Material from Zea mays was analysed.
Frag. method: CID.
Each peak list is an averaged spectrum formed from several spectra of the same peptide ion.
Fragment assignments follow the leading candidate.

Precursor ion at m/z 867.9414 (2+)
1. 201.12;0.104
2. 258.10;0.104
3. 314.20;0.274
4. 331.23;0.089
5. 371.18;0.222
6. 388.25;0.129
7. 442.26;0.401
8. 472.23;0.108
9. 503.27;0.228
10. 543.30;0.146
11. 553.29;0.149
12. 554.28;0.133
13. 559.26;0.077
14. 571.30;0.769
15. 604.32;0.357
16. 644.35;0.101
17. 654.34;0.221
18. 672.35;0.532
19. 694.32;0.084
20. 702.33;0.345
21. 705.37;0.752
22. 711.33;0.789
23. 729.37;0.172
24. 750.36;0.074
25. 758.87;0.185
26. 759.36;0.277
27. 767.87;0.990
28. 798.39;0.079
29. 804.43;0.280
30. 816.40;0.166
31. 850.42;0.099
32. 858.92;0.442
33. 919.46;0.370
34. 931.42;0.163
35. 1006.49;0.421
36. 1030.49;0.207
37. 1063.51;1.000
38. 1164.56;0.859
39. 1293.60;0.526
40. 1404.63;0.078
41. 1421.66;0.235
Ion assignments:
m/z 388.25: y3 +QLK
m/z 503.27: y4 +D
m/z 604.32: y5 +T
m/z 705.37: y6 +T
m/z 804.43: y7 +V
m/z 919.46: y8 +D
m/z 1006.49: y9 +S
m/z 1063.51: y10 +G
m/z 1164.56: y11 +T
m/z 1293.60: y12 +E
m/z 1421.66: y13 +Q
m/z 711.33: y13(2+)
m/z 767.87: y14(2+) +I
m/z 201.12: b2 +SI
m/z 314.20: b3 +I
m/z 442.26: b4 +Q
m/z 571.30: b5 +E
m/z 672.35: b6 +T
m/z 729.37: b7 +G
m/z 816.40: b8 +S
m/z 931.42: b9 +D
m/z 1030.49: b10 +V
m/z 1404.63: y13-NH3
m/z 702.33: y13-H2O(2+)
m/z 758.87: y14-H2O(2+)
m/z 759.36: y14-NH3(2+)
m/z 553.29: b5-H2O
m/z 554.28: b5-NH3
m/z 654.34: b6-H2O
m/z 798.39: b8-H2O
m/z 543.30: a5
m/z 644.35: a6
m/z 858.92: precursor-H2O(2+)
m/z 258.10: QE internal
m/z 371.18: IQE internal
m/z 472.23: IQET internal
Peptide matches:
  SIIQETGSDVTTDQLK, probability 99%
Modified residues: none | Share of listed intensity explained: 97% | Backbone bonds with an ion: 12 of 15 | Order not shown by the fragments: S1-I2, Q14-K16